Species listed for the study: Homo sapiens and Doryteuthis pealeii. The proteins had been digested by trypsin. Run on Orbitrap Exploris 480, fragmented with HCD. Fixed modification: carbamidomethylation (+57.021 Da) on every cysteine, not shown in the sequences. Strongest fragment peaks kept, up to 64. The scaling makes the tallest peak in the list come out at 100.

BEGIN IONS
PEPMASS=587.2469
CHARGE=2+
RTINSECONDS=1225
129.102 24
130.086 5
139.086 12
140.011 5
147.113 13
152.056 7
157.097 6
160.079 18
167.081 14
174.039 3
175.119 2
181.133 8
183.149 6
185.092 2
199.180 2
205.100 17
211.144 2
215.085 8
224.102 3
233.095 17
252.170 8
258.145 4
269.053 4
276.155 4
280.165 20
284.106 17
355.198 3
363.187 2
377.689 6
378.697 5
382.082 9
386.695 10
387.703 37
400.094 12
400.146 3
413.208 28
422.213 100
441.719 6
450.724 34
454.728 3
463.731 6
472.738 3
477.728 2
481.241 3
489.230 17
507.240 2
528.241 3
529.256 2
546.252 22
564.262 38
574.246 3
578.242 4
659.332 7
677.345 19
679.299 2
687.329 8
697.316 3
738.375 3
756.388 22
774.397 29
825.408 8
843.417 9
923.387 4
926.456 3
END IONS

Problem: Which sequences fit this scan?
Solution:
- MTS(ph)PIGSGSEK: almost certain, 99%

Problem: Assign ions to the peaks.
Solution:
- 422.213: y9-H3PO4^2
- 564.262: y6
- 387.703: y8^2
- 774.397: y8
- 129.102: y1-H2O
- 756.388: y8-H2O
- 546.252: y6-H2O
- 677.345: y7
- 489.230: y5-H2O
- 205.100: a2
- 233.095: b2
- 147.113: y1
- 400.094: b3
- 843.417: y9-H3PO4
- 382.082: b3-H2O
- 215.085: b2-H2O
- 659.332: y7-H2O
- 183.149: internal-PI-CO
- 130.086: y1-NH3
- 378.697: y8-H2O^2
- 923.387: y9-H2O
- 276.155: y2
- 578.242: precursor-H2O^2
- 258.145: y2-H2O
- 269.053: internal-TS(ph)
- 355.198: internal-PIGS
- 472.738: y10-H3PO4^2
- 507.240: y5
- 363.187: y3
- 211.144: internal-PI

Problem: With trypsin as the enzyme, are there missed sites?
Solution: It has none.

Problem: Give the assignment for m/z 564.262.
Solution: The peak at m/z 564.262 is assigned to y6, which represents the last 6 residues (GSGSEK), charge 1+.

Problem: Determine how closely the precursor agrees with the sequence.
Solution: Theoretical m/z = 587.2465, thus error = +0.7 ppm.

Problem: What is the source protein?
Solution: Neurofilament protein (NF220, Q25388, Doryteuthis pealeii), residues 715 to 725.